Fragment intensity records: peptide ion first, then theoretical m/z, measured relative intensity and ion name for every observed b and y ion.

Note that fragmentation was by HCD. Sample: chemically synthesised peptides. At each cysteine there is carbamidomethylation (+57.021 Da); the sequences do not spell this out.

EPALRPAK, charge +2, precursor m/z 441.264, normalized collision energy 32
147.113 2 y1
236.156 11 y4++
292.698 3 y5++
298.140 1 b3
376.742 4 y7++
471.304 100 y4
584.388 6 y5
655.425 15 y6

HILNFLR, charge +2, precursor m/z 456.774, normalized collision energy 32
175.119 29 y1
251.150 29 b2
288.203 4 y2
364.234 2 b3
435.271 11 y3
478.277 2 b4
549.314 13 y4
625.346 7 b5
662.398 100 y5
775.482 47 y6

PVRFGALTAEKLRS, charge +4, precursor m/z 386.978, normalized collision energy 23
106.050 5 y1
197.128 1 b2
252.169 5 y4++
314.682 2 b6++
316.690 2 y5++
352.208 3 y6++
371.224 4 b7++
375.235 16 y3
402.732 9 y7++
421.748 6 b8++
450.261 15 y12+++
457.266 3 b9++
459.274 6 y8++
483.284 100 y13+++
494.793 2 y9++
503.330 9 y4
521.788 1 b10++
523.304 3 y10++
628.357 3 b6
632.373 7 y5
642.377 3 b12++
703.410 4 y6
741.441 2 b7
804.457 2 y7

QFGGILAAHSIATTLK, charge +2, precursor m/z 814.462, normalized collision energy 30
147.113 36 y1
260.197 26 y2
276.134 26 b2
361.245 10 y3
390.177 19 b4
462.292 20 y4
503.261 26 b5
533.329 20 y5
563.335 11 y11++
616.345 7 b6
676.898 36 y14++
733.445 46 y7
741.409 9 b15++
750.433 21 y15++
870.504 63 y8
941.541 77 y9
1012.579 100 y10
1125.663 88 y11
1267.679 9 b13
1352.790 37 y14

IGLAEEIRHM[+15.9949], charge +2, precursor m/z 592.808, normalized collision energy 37
166.053 100 y1
171.113 25 b2
284.197 11 b3
303.112 7 y2
451.213 8 y7++
459.213 7 y3
536.266 8 y9++
572.297 18 y4
701.340 17 y5
830.383 26 y6
901.420 27 y7
1071.525 12 y9

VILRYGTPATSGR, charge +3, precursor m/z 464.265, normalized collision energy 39
175.119 26 y1
213.160 22 b2
232.140 9 y2
294.659 27 y6++
319.172 27 y3
326.244 2 b3
420.220 100 y4
482.345 13 b4
491.257 99 y5
533.275 8 y10++
588.310 82 y6
589.817 95 y11++
646.359 37 y12++
689.358 3 y7
702.430 17 b6
746.379 9 y8
803.477 24 b7
909.442 17 y9

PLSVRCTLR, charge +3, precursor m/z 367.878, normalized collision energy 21
175.119 2 y1
211.144 5 b2
402.729 2 y6++
446.245 98 y7++
502.787 100 y8++
549.281 2 y4

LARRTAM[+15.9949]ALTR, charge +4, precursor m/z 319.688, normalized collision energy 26
175.119 13 y1
223.810 5 b6+++
272.822 10 b7+++
276.167 100 y2
299.693 7 b5++
335.211 70 b6++
388.221 4 y10+++
389.251 17 y3
408.729 51 b7++
444.248 37 b8++
460.288 7 y4

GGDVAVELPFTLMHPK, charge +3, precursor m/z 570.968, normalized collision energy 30
115.050 11 b2
147.113 1 y1
230.077 56 b3
244.166 17 y2
329.146 12 b4
381.224 10 y3
400.183 10 b5
485.763 53 y8++
499.251 4 b6
512.265 7 y4
542.305 17 y9++
606.826 5 y10++
625.349 8 y5
628.294 2 b7
656.360 8 y11++
691.879 8 y12++
726.397 18 y6
741.378 2 b8
873.465 12 y7
970.518 100 y8
1083.602 9 y9
1212.645 8 y10